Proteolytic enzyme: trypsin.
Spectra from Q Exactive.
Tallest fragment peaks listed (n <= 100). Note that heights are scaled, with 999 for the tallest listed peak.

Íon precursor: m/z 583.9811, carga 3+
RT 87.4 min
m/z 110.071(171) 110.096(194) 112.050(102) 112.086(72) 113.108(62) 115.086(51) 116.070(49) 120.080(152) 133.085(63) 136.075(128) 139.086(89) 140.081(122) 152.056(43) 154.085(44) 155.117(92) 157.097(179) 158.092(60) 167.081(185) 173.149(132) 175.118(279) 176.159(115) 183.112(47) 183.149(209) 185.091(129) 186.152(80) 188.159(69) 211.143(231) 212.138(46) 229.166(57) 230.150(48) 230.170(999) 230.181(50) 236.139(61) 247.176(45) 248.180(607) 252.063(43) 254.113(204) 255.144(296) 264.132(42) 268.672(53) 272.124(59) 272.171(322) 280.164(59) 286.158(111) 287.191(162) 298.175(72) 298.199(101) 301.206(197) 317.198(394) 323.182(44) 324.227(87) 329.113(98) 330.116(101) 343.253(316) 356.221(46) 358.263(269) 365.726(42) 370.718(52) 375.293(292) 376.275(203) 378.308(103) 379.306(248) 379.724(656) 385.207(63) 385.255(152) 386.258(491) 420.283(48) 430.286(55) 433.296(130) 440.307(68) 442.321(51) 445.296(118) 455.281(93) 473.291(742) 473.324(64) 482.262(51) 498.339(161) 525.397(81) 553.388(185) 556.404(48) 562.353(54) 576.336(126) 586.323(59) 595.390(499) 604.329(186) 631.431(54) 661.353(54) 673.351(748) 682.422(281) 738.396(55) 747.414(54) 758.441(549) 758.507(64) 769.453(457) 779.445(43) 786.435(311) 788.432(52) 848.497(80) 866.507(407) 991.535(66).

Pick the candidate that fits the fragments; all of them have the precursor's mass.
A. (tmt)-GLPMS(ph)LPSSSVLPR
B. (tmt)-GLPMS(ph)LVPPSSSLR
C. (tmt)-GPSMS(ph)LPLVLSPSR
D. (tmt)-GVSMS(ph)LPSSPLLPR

(tmt)-GVSMS(ph)LPSSPLLPR, labeled D. Matched b and y ions per candidate: 4 for A, 2 for B, 3 for C and 13 for D.

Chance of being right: 90%
Ion assignments: 112.086 [imm R-NH3], 158.092 [y1-NH3], 175.118 [y1], 230.170 [intact tag], 254.113 [internal-PSS-H2O], 255.144 [y2-NH3], 272.124 [internal-PSS], 272.171 [y2], 280.164 [internal-LPS-H2O], 287.191 [b1], 298.175 [internal-LPS], 298.199 [y5++], 324.227 [internal-PLL], 358.263 [a2], 385.207 [internal-LPSS], 385.255 [y3], 386.258 [b2], 445.296 [a3], 455.281 [b3-H2O], 473.291 [b3], 482.262 [internal-PSSPL], 498.339 [y4], 576.336 [a4], 586.323 [b4-H2O], 595.390 [y5], 604.329 [b4], 673.351 [b5-H3PO4], 682.422 [y6], 769.453 [y7], 786.435 [b6-H3PO4], 848.497 [y8-H2O], 866.507 [y8]